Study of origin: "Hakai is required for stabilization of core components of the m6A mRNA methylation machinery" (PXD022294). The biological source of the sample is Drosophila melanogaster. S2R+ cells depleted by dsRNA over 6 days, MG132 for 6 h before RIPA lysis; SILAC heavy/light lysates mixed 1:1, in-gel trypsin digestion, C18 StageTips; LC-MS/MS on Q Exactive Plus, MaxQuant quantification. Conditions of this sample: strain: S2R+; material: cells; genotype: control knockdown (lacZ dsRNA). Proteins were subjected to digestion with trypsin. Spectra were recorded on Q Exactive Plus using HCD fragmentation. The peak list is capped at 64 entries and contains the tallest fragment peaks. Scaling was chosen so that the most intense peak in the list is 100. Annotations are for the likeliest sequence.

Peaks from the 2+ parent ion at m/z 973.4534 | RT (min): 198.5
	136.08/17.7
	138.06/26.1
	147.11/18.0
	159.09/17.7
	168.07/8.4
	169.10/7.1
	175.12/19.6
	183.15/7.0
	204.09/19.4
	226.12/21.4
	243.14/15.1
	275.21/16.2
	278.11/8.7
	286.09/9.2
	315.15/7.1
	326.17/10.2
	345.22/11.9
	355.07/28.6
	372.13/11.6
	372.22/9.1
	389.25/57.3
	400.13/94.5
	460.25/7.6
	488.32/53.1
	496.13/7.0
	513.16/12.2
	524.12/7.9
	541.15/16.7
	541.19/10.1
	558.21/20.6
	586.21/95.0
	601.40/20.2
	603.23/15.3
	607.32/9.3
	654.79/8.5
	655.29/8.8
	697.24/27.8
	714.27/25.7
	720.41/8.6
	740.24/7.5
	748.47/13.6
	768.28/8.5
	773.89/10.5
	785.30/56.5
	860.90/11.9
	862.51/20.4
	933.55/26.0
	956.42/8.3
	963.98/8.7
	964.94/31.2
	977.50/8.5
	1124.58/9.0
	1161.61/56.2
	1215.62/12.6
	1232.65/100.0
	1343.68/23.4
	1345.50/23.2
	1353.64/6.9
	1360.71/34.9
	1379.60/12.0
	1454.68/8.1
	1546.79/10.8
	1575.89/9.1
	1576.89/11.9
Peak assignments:
147.11 y1 +K
275.21 y2 +K
389.25 y3 +N
488.32 y4 +V
601.40 y5 +I
748.47 y6 +F
862.51 y7 +N
933.55 y8 +A
1161.61 y9 +C(+125.05)
1232.65 y10 +A
1360.71 y11 +Q
1546.79 y12 +W
773.89 y12++
286.09 b2 +C(+125.05)G
400.13 b3 +N
586.21 b4 +W
714.27 b5 +Q
785.30 b6 +A
1345.50 b10
372.22 y3-NH3
1215.62 y10-NH3
1343.68 y11-NH3
697.24 b5-NH3
768.28 b6-NH3
372.13 a3
558.21 a4
964.94 prec-NH3++
243.14 internal NK
315.15 internal WQ
159.09 imm. W
Candidate: C(+125.05)GNWQAC(+125.05)ANFIVNKK
Certainty: confident, 99%
Precursor mass error: -2.7 ppm
Explained intensity: 70%
Cleavages seen: 13 of 14
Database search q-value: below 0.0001
Source protein: Eukaryotic translation initiation factor 3 subunit C (eIF3c, A1ZAX1)
Protein positions: 712-726
Species: Drosophila melanogaster
Measured neutral mass: 1944.892 Da